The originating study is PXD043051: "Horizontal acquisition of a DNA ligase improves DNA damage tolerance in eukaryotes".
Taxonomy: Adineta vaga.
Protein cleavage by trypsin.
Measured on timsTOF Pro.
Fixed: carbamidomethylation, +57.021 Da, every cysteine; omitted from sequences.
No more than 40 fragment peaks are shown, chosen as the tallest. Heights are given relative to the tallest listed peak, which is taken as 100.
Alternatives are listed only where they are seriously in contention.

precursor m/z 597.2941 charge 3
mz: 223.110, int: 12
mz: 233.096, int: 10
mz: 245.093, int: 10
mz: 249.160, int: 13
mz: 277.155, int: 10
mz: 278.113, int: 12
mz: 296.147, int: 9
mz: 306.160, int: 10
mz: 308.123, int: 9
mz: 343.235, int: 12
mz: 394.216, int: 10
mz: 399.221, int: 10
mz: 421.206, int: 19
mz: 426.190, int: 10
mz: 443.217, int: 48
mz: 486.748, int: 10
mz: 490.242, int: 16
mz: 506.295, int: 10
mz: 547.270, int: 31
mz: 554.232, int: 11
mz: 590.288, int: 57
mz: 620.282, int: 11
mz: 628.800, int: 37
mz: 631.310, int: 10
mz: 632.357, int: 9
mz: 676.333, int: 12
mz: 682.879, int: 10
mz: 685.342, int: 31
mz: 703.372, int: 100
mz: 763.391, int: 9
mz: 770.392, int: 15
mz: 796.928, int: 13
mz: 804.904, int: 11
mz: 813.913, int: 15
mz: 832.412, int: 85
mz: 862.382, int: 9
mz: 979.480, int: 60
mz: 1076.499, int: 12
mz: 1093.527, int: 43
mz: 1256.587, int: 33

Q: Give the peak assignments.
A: 223.110 [a2] | 233.096 [b2-H2O] | 249.160 [int. IY-CO] | 277.155 [int. IY] | 278.113 [int. YN] | 306.160 [y2] | 308.123 [b3] | 421.206 [b4] | 426.190 [y3-NH3] | 443.217 [y3] | 490.242 [y7^2+] | 547.270 [y8^2+] | 590.288 [y4] | 620.282 [y9-NH3^2+] | 628.800 [y9^2+] | 676.333 [y10-H2O^2+] | 685.342 [y10^2+] | 703.372 [y5] | 770.392 [y12^2+] | 804.904 [y13-H2O^2+] | 813.913 [y13^2+] | 832.412 [y6] | 979.480 [y7] | 1076.499 [y8-NH3] | 1093.527 [y8] | 1256.587 [y9]

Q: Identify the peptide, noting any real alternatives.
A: YSGLIYNFEIFHMR - very high

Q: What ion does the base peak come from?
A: The signal at m/z 703.372 is annotated y5: the last 5 residues (IFHMR), charge 1+.

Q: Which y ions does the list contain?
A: y2, y3, y4, y5, y6, y7, y8, y9, y10, y12 and y13.

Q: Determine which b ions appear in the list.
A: b3 and b4.